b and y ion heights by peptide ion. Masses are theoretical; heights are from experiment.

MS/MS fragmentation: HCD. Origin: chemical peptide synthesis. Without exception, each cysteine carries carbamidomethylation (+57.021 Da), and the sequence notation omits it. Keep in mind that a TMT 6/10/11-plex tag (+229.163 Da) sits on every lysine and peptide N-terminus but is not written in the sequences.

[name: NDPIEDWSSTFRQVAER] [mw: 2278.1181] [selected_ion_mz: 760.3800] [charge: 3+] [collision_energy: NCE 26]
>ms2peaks
910.950 <1.00> (y15^2)
683.847 <0.91> (y11^2)
459.240 <0.86> (b2)
913.446 <0.53> (b6)
175.119 <0.42> (y1)
1053.010 <0.23> (b16^2)
741.360 <0.15> (y12^2)
669.377 <0.13> (b4)
798.419 <0.10> (b5)
344.213 <0.08> (b1)
556.293 <0.08> (b3)
602.326 <0.07> (y5)
968.463 <0.06> (y16^2)
988.489 <0.06> (b15^2)
375.199 <0.05> (y3)
903.436 <0.05> (b13^2)
952.971 <0.05> (b14^2)
474.267 <0.03> (y4)
1099.526 <0.03> (b7)
304.162 <0.02> (y2)
547.291 <0.02> (y9^2)
590.807 <0.02> (y10^2)
1186.558 <0.02> (b8)
453.251 <0.01> (y7^2)
503.775 <0.01> (y8^2)
805.882 <0.01> (y13^2)
839.407 <0.01> (b12^2)
862.424 <0.01> (y14^2)
END

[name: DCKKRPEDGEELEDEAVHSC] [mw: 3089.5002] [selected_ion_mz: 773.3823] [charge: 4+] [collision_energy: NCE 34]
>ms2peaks
797.081 <1.00> (b14^3)
840.095 <0.59> (b15^3)
572.994 <0.53> (b8^3)
403.139 <0.45> (y3)
863.774 <0.31> (b16^3)
266.081 <0.24> (y2)
858.987 <0.24> (b8^2)
678.029 <0.23> (b11^3)
758.738 <0.18> (b13^3)
179.048 <0.17> (y1)
1195.117 <0.15> (b14^2)
715.724 <0.13> (b12^3)
345.197 <0.11> (b1)
635.015 <0.09> (b10^3)
896.797 <0.09> (b17^3)
1016.540 <0.09> (b11^2)
1259.639 <0.09> (b15^2)
1295.157 <0.09> (b16^2)
534.652 <0.06> (b7^3)
952.019 <0.05> (b10^2)
1073.083 <0.04> (b12^2)
459.286 <0.03> (b5^3)
502.208 <0.03> (y4)
688.426 <0.03> (b5^2)
801.474 <0.03> (b7^2)
817.315 <0.03> (y7)
1137.604 <0.03> (b13^2)
573.245 <0.02> (y5)
592.001 <0.02> (b9^3)
702.288 <0.02> (y6)
610.375 <0.01> (b4^2)
942.483 <0.01> (b18^3)
END

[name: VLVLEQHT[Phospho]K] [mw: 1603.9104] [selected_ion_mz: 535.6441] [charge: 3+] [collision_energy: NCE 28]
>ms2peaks
347.678 <1.00> (y3^2)
783.518 <0.69> (b5)
376.276 <0.59> (y1)
524.821 <0.54> (b7^2)
911.576 <0.51> (b6)
541.391 <0.49> (b3)
654.475 <0.41> (b4)
557.290 <0.26> (y2)
411.707 <0.21> (y4^2)
615.328 <0.14> (b8^2)
694.349 <0.13> (y3)
442.323 <0.12> (b2)
476.229 <0.09> (y5^2)
329.239 <0.08> (b1)
638.847 <0.04> (y8^2)
END

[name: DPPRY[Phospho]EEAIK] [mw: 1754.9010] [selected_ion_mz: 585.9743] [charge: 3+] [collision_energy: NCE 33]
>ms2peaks
706.363 <1.00> (y9^2)
345.197 <0.67> (b1)
376.276 <0.08> (y1)
560.397 <0.05> (y3)
598.763 <0.05> (b7^2)
489.360 <0.04> (y2)
534.242 <0.03> (b6^2)
609.310 <0.03> (y7^2)
348.206 <0.02> (b4^2)
634.281 <0.02> (b8^2)
689.440 <0.02> (y4)
690.824 <0.02> (b9^2)
END